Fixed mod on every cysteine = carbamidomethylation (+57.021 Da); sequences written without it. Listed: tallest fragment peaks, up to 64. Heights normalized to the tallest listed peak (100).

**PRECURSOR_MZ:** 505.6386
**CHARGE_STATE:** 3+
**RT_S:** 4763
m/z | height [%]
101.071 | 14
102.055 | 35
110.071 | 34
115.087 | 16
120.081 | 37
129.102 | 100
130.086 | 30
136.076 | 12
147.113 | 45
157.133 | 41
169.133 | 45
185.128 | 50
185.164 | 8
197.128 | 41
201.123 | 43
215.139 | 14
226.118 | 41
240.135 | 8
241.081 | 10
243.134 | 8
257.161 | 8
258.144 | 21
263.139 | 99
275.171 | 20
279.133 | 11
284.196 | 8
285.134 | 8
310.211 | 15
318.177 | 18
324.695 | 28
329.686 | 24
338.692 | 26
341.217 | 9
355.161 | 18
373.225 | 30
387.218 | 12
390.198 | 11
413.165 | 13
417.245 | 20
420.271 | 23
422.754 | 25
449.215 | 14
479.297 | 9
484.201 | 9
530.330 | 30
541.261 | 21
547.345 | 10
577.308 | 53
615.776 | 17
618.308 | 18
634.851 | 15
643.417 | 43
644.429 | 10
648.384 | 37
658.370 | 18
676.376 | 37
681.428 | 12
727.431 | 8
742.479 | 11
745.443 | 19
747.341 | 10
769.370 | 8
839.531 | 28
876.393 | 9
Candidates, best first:
1. RYEKVPVILVGNK [high]
Mods: none | Formula: C70H119N19O18 | Calculated mass: 1513.8980 Da | Precursor mass error: -2.7 ppm | Share of listed intensity explained: 41% | From protein: Ras-related protein Rap-2a (RAP2A, P10114) | Position in protein: 105-117 | Species: Homo sapiens | Measured neutral mass: 1513.894 Da
Explained peaks:
147.113	y1+
318.177	y3+
417.245	y4+
530.330	y5+
643.417	y6+
742.479	y7+
839.531	y8+
420.271	y8++
449.215	b3+
577.308	b4+
676.376	b5+
338.692	b5++
387.218	b6++
129.102	y1-H2O+
130.086	y1-NH3+
658.370	b5-H2O+
329.686	b5-H2O++
648.384	a5+
310.211	PVI internal
102.055	imm(E)
136.076	imm(Y)

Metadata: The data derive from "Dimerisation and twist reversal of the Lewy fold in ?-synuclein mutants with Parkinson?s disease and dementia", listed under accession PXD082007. Organism of origin: Homo sapiens. Sample details: material: brain; extract: sarkosyl-insoluble fraction; method: label-free LC-MS/MS, Q Exactive Plus. Proteins were digested with trypsin. Ions fragmented via HCD.